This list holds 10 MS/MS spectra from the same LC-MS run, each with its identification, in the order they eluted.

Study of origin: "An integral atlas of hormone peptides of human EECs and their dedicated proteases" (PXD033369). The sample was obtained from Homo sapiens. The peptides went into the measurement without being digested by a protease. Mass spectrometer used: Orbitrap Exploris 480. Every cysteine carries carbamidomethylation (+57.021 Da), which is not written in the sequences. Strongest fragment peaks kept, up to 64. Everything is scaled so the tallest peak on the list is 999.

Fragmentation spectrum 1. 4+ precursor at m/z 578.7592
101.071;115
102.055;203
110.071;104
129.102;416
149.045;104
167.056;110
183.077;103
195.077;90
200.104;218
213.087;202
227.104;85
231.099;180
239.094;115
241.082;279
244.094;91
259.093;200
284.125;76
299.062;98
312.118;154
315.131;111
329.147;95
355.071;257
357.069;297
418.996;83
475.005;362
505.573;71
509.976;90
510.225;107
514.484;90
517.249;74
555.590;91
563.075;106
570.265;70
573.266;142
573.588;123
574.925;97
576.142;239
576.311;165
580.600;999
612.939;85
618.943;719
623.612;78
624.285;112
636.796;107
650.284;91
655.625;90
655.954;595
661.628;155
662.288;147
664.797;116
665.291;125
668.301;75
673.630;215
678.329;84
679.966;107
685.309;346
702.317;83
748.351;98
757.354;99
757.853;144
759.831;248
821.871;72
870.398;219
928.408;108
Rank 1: EEAQDPEGKGEQEHSQQKEE (prob. 90%)
Molecular formula: C92H142N28O42
Measured neutral mass: 2311.008 Da
Residues the ladder does not order: G8-K9, G10-H14, S15-E20
Explained peaks: immonium Q (101.07); a1 (102.06); immonium H (110.07); a2 (231.10); b2-H2O (241.08); b2 (259.09); int PEG (284.13); b3-H2O (312.12); int AQD (315.13); int EAQ (329.15); y15^3 (580.60); y16^3 (618.94); y17^3 (661.63); y11^2 (664.80); y18^3 (685.31); y6 (748.35); y13^2 (757.35); y13^2 13C (757.85); y14^2 (821.87); y15^2 (870.40)

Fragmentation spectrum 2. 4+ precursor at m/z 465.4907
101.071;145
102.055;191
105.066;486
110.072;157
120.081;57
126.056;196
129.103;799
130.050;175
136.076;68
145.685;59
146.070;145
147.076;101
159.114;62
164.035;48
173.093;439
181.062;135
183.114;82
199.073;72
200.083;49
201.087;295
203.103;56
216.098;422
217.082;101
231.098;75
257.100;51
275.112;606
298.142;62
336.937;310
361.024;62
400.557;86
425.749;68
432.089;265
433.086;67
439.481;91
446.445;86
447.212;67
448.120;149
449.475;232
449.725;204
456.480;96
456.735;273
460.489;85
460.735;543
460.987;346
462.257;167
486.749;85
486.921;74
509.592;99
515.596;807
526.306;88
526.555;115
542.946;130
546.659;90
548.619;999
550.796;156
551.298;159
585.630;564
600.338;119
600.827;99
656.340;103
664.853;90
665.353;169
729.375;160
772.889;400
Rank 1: SQVSEEVKTRHSEKSQ (prob. 99%)
Molecular formula: C75H127N25O30
Measured neutral mass: 1857.934 Da
Residues the ladder does not order: S1-Q2, T9-S15
Explained peaks: immonium Q (101.07); immonium E (102.06); immonium H (110.07); y1-NH3 (130.05); y1 (147.08); y3-NH3^2 (173.09); b2-NH3 (199.07); b2 (216.10); y2-NH3 (217.08); b3-NH3 (298.14); y10^3 (400.56); parent-H2O^4 (460.99); y8^2 (486.75); y13^3 (515.60); y14^3 (548.62); y9^2 (550.80); y9^2 13C (551.30); y10^2 (600.34); y11-NH3^2 (656.34); y11^2 (664.85); y12^2 (729.38); y13^2 (772.89)

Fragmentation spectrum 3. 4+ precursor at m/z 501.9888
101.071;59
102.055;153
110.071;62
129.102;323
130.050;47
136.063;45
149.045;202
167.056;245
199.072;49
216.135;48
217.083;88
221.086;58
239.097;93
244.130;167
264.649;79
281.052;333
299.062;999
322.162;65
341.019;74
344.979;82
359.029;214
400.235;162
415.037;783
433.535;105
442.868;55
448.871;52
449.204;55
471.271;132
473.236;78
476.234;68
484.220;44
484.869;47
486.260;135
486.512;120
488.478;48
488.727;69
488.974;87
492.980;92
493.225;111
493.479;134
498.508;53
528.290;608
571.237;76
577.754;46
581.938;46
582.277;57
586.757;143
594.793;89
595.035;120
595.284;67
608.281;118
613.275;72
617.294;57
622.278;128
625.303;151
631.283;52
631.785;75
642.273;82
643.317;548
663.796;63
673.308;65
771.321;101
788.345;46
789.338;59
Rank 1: EDSKEAEKSGEATDGARPQ (prob. 90%)
Molecular formula: C79H129N25O36
Measured neutral mass: 2003.926 Da
Residues the ladder does not order: E1-A12, P18-Q19
Explained peaks: immonium Q (101.07); a1 (102.06); y1-NH3 (130.05); a2 (217.08); y2 (244.13); y5^2 (264.65); y6^2 (322.16); y3 (400.24); y4 (471.27); y5 (528.29); b5-H2O (571.24); b11-H2O^2 (586.76); b12-H2O^2 (622.28); y6-H2O (625.30); b12^2 (631.28); b12^2 13C (631.79); b6-H2O (642.27); y6 (643.32); b7-H2O (771.32)

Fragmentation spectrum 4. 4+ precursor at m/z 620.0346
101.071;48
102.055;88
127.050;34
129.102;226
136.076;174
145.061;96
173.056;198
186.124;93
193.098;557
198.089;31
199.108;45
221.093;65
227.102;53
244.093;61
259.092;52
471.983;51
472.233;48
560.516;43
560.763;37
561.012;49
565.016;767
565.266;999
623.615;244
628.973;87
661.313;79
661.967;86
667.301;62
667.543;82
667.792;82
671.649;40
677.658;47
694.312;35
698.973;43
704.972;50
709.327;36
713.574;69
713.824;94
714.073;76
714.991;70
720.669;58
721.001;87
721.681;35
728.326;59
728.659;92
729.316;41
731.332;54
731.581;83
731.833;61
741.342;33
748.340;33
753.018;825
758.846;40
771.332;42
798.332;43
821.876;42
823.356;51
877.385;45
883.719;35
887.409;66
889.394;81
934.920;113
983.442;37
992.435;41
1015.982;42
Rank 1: GYPEEKKEEEGSANRRPEDQE (prob. 90%)
Molecular formula: C101H157N31O42
Measured neutral mass: 2476.109 Da
Residues the ladder does not order: G1-Y2, E5-K6, E10-E21
Explained peaks: immonium Q (101.07); immonium E (102.06); immonium Y (136.08); a2 (193.10); b2 (221.09); y2-NH3 (259.09); b8-H2O^2 (472.23); y19^4 (565.02); y19^4 13C (565.27); y17^3 (677.66); y12^2 (694.31); b13-NH3^2 (709.33); y18^3 (720.67); y18^3 13C (721.00); y19^3 (753.02); y13^2 (758.85); y14^2 (823.36); y15^2 (887.41); y17^2 (1015.98)

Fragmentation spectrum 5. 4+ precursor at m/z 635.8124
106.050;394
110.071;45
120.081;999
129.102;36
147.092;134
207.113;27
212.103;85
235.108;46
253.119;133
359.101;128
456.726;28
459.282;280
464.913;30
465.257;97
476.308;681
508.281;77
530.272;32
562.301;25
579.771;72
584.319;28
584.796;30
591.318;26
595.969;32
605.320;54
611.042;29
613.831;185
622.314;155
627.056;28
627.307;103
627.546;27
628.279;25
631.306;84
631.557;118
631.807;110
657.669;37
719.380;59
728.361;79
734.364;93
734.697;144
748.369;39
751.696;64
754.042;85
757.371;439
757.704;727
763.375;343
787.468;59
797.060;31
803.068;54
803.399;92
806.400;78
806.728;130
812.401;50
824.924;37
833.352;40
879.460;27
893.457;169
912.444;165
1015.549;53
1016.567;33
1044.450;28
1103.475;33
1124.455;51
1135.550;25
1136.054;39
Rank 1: RPPNPPKPMPNPNPNHPSSSGSFS (prob. 90%)
Molecular formula: C110H166N34O34S
Measured neutral mass: 2539.220 Da
Residues the ladder does not order: R1-N4, P6-K7, P8-M9, P10-N11, P12-N13, P14-N15, P17-G21
Explained peaks: y1 (106.05); immonium H (110.07); immonium F (120.08); int PN (212.10); y2-H2O (235.11); y2 (253.12); b4 (465.26); b9^2 (508.28); b5 (562.30); b16^3 (595.97); b11-NH3^2 (605.32); b11^2 (613.83); parent-H2O^4 (631.31); parent-NH3^4 (631.56); parent-NH3^4 13C (631.81); b13^2 (719.38); b21^3 (734.36); b21^3 13C (734.70); b22^3 (763.38); b7 (787.47); b23^3 (812.40); b15^2 (824.92); b16^2 (893.46); b9 (1015.55); y11 (1103.48); b22-H2O^2 (1135.55); b22-NH3^2 (1136.05)

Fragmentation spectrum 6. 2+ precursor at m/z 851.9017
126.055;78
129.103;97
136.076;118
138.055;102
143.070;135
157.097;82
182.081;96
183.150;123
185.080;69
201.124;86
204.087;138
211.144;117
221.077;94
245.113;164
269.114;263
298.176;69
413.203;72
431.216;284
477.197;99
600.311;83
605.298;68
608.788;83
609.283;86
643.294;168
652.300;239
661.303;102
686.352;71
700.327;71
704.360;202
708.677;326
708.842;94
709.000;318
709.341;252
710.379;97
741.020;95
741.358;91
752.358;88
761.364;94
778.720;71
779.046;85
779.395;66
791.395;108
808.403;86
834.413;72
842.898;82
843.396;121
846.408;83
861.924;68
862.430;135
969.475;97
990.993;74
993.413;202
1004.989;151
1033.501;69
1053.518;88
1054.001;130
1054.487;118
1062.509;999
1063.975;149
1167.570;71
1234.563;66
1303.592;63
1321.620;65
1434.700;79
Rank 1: SPYEKVSAGNGGSSLSY (prob. 99%)
Molecular formula: C73H111N19O28
Measured neutral mass: 1701.789 Da
Residues the ladder does not order: S1-E4, G9-N10, G11-S13
Explained peaks: immonium Y (136.08); a2 (157.10); y1 (182.08); y2 (269.11); b4 (477.20); b5 (605.30); b13-H2O^2 (608.79); b13-NH3^2 (609.28); y7-H2O (652.30); b14^2 (661.30); b6-H2O (686.35); b6 (704.36); b15-H2O^2 (708.84); b15-NH3^2 (709.34); b16-H2O^2 (752.36); b16^2 (761.36); b7 (791.40); parent-H2O^2 (842.90); parent-NH3^2 (843.40); b8 (862.43); b10 (1033.50); b13 (1234.56); b14-H2O (1303.59); b14 (1321.62); b15 (1434.70)

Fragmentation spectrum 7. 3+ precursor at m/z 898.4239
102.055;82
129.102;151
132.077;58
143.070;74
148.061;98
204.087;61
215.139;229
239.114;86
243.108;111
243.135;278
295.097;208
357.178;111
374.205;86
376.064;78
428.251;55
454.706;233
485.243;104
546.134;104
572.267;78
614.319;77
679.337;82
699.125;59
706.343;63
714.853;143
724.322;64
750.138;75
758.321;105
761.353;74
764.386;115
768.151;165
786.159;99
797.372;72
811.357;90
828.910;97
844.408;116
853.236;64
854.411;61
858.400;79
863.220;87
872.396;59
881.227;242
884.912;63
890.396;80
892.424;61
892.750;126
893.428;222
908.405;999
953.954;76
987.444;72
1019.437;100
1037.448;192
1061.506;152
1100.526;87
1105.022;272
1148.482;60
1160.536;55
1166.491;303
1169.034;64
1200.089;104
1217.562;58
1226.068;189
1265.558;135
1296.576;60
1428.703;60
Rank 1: LENQSSQAELKEAVEEPSSKDVM(+15.99)E (prob. 99%)
Molecular formula: C110H181N29O47S
Measured neutral mass: 2692.250 Da
Residues the ladder does not order: L1-E2, S6-Q7, K11-E12, S19-V22
Explained peaks: immonium E (102.06); y1 (148.06); a2 (215.14); int NQ (243.11); b2 (243.14); y2 (295.10); b3 (357.18); int KEAV (428.25); y8^2 (454.71); b5 (572.27); int PSSKDV (614.32); b12^2 (679.34); b13-NH3^2 (706.34); b13^2 (714.85); y6 (724.32); b14^2 (764.39); y14^2 (797.37); y7 (811.36); b15^2 (828.91); y8-CH4SO (844.41); b8 (858.40); b16-NH3^2 (884.91); y8-H2O (890.40); parent-H2O^3 (892.42); parent-NH3^3 (892.75); b16^2 (893.43); y8 (908.41); y17^2 (953.95); b9 (987.44); y9-H2O (1019.44); y9 (1037.45); y19^2 (1061.51); b10 (1100.53); y20^2 (1105.02); y10-H2O (1148.48); y21-NH3^2 (1160.54); y10 (1166.49); y21^2 (1169.03); b22^2 (1200.09); y22-NH3^2 (1217.56); y22^2 (1226.07); y11 (1265.56); b13 (1428.70)

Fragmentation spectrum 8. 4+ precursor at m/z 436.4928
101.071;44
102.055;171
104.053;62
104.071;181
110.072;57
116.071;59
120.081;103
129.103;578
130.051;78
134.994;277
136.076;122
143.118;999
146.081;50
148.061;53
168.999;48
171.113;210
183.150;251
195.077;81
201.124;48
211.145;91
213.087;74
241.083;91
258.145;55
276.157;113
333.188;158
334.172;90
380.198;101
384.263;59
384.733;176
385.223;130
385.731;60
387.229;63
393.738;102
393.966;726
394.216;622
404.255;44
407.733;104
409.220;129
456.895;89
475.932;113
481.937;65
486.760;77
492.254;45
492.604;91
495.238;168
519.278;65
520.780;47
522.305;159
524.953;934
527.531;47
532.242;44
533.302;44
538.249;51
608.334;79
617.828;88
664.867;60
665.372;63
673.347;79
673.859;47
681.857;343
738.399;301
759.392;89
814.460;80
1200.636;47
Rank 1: GLPLQVRGYPEEKKE (prob. 99%)
Molecular formula: C78H127N21O24
Measured neutral mass: 1741.942 Da
Residues the ladder does not order: G1-L2, V6-Y9, P10-E12
Explained peaks: immonium Q (101.07); immonium E (102.06); y1-H2O (130.05); immonium Y (136.08); a2 (143.12); y1 (148.06); b2 (171.11); y2-H2O (258.15); y2 (276.16); y6^2 (380.20); y3-NH3 (387.23); y13^4 (393.97); y13^4 13C (394.22); y3 (404.26); y12^3 (492.60); y13^3 (524.95); y10^2 (617.83); y11-NH3^2 (673.35); y11^2 (681.86); y12^2 (738.40); y6 (759.39)

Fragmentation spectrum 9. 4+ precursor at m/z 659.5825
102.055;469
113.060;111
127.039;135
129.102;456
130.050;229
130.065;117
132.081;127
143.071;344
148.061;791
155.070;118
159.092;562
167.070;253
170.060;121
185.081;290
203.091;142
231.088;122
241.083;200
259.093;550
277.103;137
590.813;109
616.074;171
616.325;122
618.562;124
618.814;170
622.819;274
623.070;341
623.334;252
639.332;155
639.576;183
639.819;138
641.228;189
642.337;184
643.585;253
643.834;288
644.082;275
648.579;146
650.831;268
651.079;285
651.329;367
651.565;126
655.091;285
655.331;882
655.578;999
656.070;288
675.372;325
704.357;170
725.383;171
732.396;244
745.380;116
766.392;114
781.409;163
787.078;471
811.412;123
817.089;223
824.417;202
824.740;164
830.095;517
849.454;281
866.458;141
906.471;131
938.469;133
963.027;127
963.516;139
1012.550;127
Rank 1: WSKM(+15.99)DQLAKELTAEKRLEGQEE (prob. 90%)
Molecular formula: C112H183N31O40S
Measured neutral mass: 2634.301 Da
Residues the ladder does not order: S2-K3, M4-K9, E10-E14, K15-E18, G19-Q20
Explained peaks: immonium E (102.06); y1-H2O (130.05); y1 (148.06); immonium W (159.09); y2-H2O (259.09); y2 (277.10); parent-CH4SO^4 (643.59); parent-CH4SO^4 13C (643.83); parent-CH4SO^4 13C2 (644.08); parent-H2O^4 (655.09); parent-NH3^4 (655.33); parent-NH3^4 13C (655.58); b18^3 (725.38); y19^3 (745.38); y13^2 (766.39); b20^3 (787.08); y21^3 (817.09); b14^2 (824.42); b21^3 (830.10)

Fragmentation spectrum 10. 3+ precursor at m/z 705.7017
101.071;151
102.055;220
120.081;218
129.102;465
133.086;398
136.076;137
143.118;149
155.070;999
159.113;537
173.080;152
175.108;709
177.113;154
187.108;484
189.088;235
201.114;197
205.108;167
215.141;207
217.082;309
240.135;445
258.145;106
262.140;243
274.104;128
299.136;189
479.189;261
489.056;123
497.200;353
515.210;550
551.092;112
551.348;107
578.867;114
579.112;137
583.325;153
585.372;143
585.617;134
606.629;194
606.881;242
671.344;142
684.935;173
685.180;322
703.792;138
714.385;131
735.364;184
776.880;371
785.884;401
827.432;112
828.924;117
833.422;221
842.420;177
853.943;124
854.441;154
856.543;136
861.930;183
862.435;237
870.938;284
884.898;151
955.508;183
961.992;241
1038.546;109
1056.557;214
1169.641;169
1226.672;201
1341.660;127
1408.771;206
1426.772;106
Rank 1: SEGPGSPPPYKMIQTIGLSVG (prob. 99%)
Molecular formula: C94H151N23O30S
Measured neutral mass: 2114.083 Da
Residues the ladder does not order: S1-E2, P4-S6, P7-I13, V20-G21
Explained peaks: immonium Q (101.07); immonium E (102.06); immonium Y (136.08); y2 (175.11); a2 (189.09); b2 (217.08); int GLS-H2O (240.14); int GLS (258.15); y3 (262.14); b3 (274.10); int GPGS (299.14); b6-H2O (497.20); b6 (515.21); int PPPYK (583.33); b14^2 (735.36); b15-H2O^2 (776.88); b15^2 (785.88); b16-H2O^2 (833.42); b16^2 (842.42); b17-H2O^2 (861.93); b17-H2O^2 13C (862.44); b17^2 (870.94); b19-H2O^2 (961.99); b13 (1341.66)